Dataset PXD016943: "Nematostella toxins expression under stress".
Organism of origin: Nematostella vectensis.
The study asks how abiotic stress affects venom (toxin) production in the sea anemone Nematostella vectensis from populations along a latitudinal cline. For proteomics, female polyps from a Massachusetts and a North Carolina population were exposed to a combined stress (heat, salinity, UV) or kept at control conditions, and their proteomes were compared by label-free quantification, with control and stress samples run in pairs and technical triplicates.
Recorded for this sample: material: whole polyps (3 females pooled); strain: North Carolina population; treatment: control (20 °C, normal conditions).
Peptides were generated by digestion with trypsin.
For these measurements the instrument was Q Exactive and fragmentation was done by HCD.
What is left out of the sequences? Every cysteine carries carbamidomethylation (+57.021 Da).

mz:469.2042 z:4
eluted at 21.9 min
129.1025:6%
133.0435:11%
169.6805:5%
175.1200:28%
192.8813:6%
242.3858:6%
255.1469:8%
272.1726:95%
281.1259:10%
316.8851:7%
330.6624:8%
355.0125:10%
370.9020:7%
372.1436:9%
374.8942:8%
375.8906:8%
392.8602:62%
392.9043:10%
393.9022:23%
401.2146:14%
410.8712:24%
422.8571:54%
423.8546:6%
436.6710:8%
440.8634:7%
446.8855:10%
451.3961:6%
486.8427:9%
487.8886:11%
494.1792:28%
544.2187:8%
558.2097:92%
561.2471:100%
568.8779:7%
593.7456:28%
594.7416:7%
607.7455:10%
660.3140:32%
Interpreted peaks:
y1 +R: 175.1200
y2 +P: 272.1726
y3 +E: 401.2146
y4 +C: 561.2471
y4++: 281.1259
y5 +V: 660.3140
y5++: 330.6624
b6++: 372.1436
b7++ +E: 436.6710
b8++ +D: 494.1792
b10++ +AG: 558.2097
b11++ +V: 607.7455
y2-NH3: 255.1469
y4-NH3: 544.2187
immonium C(cam): 133.0435
Leading candidate: HNCGHHEDAGVVCEPR
Probability correct: 0.99
Mods: only the fixed ones
Formula: C74H112N28O26S2
Calculated mass: 1872.7744 Da
Error: +7.1 ppm
Bonds covered: 9 of 15
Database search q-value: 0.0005
Species: Nematostella vectensis
Neutral mass: 1872.788 Da